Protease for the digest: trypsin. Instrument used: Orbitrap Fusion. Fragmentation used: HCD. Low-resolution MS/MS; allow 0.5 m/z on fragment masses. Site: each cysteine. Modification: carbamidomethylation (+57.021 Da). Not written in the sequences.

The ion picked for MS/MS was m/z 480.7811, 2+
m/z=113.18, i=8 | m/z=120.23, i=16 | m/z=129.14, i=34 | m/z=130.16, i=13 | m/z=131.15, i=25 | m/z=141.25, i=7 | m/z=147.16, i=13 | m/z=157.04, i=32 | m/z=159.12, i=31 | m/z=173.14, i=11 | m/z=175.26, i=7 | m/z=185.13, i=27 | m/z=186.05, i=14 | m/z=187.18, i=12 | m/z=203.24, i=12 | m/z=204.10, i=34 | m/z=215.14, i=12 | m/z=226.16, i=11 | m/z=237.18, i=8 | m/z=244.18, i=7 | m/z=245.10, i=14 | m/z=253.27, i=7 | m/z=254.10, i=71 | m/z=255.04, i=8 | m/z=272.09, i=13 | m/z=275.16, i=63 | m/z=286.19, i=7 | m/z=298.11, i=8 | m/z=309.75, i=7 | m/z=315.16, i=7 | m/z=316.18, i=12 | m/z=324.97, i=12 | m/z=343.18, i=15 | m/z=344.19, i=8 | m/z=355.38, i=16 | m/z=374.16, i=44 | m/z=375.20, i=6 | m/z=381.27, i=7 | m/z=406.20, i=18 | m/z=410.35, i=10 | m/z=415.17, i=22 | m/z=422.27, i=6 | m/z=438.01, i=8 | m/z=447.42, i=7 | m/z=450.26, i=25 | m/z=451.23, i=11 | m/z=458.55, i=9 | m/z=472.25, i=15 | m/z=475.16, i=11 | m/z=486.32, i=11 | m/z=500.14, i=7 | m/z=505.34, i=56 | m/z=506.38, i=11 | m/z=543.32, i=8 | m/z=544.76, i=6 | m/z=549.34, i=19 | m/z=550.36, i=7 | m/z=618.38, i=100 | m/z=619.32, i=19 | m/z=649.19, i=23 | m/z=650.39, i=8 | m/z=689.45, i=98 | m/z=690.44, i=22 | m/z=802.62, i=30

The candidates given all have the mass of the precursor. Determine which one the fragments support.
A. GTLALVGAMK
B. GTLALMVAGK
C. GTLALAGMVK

B; GTLALMVAGK. Matched fragment ions of the b and y series: 11 for A, 13 for B and 10 for C.

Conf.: very strong, 99%
Fragment matches:
y1-H2O	129.14
a2	131.15
y1	147.16
b2	159.12
y2	204.10
a3	244.18
y5++	253.27
b3-H2O	254.10
b3	272.09
y3	275.16
y6++	309.75
a4	315.16
b4	343.18
y4	374.16
y4 13C	375.20
y5	505.34
y5 13C	506.38
y6	618.38
y6 13C	619.32
y7	689.45
y7 13C	690.44
y8	802.62